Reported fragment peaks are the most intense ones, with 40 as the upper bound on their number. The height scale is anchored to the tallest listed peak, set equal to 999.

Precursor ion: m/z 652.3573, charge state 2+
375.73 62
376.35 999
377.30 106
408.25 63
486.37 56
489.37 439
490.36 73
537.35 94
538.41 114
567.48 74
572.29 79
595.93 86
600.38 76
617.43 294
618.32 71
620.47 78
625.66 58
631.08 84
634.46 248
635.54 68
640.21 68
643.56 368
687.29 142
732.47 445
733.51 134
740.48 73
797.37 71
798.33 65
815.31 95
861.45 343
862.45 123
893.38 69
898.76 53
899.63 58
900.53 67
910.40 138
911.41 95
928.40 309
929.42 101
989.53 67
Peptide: LGGSQEDQIK(tmt) - near certain, 99%
Elemental formula: C52[13C]4H95N14[15N]O20
Calculated mass: 1302.6982 Da
Explained intensity: 77%
Cleavages seen: 8 of 9
Source protein: Transaldolase (TALDO1, P37837)
Organism: Homo sapiens
Observed mass: 1302.700 Da
Stretches of unproven order: G3-S4
Assignments: y1 = 376.35 | y1 isotope = 377.30 | y2 = 489.37 | y2 isotope = 490.36 | y8++ = 567.48 | b6 = 572.29 | y9++ = 595.93 | y3-NH3 = 600.38 | y3 = 617.43 | y3 isotope = 618.32 | parent-H2O++ = 643.56 | b7 = 687.29 | y4 = 732.47 | y4 isotope = 733.51 | b8-H2O = 797.37 | b8 = 815.31 | y5 = 861.45 | y5 isotope = 862.45 | a9 = 900.53 | b9-H2O = 910.40 | b9 = 928.40 | b9 isotope = 929.42 | y6 = 989.53

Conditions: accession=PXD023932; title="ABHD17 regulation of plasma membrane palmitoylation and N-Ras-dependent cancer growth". The analysed material came from Homo sapiens. Sample conditions: strain: OCI-AML3; material: cells. The protein sample was treated with trypsin for digestion. Note that fragmentation was by CID. Fragment masses are of low resolution, good to about 0.5 m/z.